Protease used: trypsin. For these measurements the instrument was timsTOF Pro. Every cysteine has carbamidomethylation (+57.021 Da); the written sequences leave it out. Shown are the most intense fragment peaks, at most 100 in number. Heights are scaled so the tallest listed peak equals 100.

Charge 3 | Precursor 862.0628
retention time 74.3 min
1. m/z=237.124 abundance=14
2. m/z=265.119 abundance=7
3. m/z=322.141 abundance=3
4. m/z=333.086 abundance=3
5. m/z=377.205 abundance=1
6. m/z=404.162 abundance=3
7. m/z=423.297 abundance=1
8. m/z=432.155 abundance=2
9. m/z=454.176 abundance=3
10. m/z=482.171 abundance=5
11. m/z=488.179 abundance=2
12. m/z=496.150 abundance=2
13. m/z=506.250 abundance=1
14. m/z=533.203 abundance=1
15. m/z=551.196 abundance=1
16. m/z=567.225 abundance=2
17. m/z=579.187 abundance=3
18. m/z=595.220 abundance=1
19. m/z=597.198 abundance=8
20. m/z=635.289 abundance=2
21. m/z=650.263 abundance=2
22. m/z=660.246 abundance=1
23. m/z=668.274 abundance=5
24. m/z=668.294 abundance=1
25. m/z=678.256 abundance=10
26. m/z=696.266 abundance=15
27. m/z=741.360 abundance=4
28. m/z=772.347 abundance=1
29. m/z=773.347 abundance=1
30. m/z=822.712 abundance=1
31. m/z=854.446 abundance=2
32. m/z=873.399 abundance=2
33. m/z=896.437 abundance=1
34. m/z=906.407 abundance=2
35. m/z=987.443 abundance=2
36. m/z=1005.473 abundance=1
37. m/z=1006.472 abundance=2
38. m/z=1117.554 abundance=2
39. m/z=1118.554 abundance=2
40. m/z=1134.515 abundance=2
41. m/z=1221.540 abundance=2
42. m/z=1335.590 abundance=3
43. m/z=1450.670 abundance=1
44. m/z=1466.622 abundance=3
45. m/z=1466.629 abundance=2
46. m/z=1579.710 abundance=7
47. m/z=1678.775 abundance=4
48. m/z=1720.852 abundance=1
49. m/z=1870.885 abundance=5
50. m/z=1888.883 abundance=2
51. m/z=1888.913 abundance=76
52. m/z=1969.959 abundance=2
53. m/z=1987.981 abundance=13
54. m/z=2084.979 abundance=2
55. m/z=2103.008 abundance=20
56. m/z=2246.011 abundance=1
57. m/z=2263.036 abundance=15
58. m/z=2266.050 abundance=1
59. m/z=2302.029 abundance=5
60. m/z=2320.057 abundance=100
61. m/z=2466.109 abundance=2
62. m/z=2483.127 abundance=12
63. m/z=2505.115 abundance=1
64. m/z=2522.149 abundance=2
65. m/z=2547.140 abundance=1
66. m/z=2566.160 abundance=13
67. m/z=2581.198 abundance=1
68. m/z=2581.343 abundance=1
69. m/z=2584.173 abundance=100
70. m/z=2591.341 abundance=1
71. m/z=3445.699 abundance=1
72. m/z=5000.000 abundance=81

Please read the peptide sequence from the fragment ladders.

The precursor ion at m/z 862.0628 carries charge 3+, so its neutral mass is 2583.167 Da.

y series | from C-terminus | start H2O + H+ (19.018):
y? 377.205: +358.187 = residues not identified by this step
y? 506.250: +129.045 = E
y? 635.289: +129.039 = E
y? 772.347: +137.058 = H
y? 873.399: +101.052 = T
y? 987.443: +114.044 = N
y? 1134.515: +147.072 = F
y? 1221.540: +87.025 = S
y? 1335.590: +114.050 = N
y? 1466.622: +131.032 = M
y? 1579.710: +113.088 = L/I
y? 1678.775: +99.065 = V
y? 1888.913: +210.138 = tentatively L/I + P, order unknown
y? 1987.981: +99.068 = V
y? 2103.008: +115.027 = D
y? 2263.036: +160.028 = C(+57.02)
y? 2320.057: +57.021 = G
y? 2483.127: +163.070 = Y
What is left from the last y ion to MH+: 101.05 = T

From a start of one proton (1.007), the b ions read from the N-terminal end:
b2 265.119: +264.112 = tentatively T + Y, order unknown
b3 322.141: +57.022 = G
b4 482.171: +160.030 = C(+57.02)
b5 597.198: +115.027 = D
b6 696.266: +99.068 = V
b8 906.407: +210.141 = tentatively L/I + P, order unknown
b9 1005.473: +99.066 = V
b10 1118.554: +113.081 = L/I
b? 1450.670: +332.116 = residues not identified by this step

Result: TYGCDV[210.141 Da]VLMNSFNTHEE[358.187 Da], incomplete where a mass is shown. L stands for leucine or isoleucine, which have the same mass.

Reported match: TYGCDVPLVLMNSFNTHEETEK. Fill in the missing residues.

PL accounts for the 210.141 gap (calc. 210.137).
TEK accounts for the 358.187 gap (calc. 358.185).
The peptide's calculated mass is 2583.162 Da.

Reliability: 99%
Fragment matches:
ion	m/z
a2	237.124
b2	265.119
b3	322.141
int(GCD)	333.086
y3	377.205
int(PLVL)	423.297
int(GCDV)	432.155
a4	454.176
b4	482.171
int(YGCD)	496.150
y4	506.250
b5-H2O	579.187
b5	597.198
y5	635.289
a6	668.274
y11^2	668.294
b6-H2O	678.256
b6	696.266
y6	772.347
y7	873.399
y15^2	896.437
b8	906.407
y8	987.443
b9	1005.473
b10	1118.554
y9	1134.515
y10	1221.540
y11	1335.590
b13	1450.670
y12	1466.622
y13	1579.710
y14	1678.775
y16	1888.913
y17-H2O	1969.959
y17	1987.981
y18	2103.008
y19-NH3	2246.011
y19	2263.036
y20	2320.057
y21-NH3	2466.109
y21	2483.127
precursor	2584.173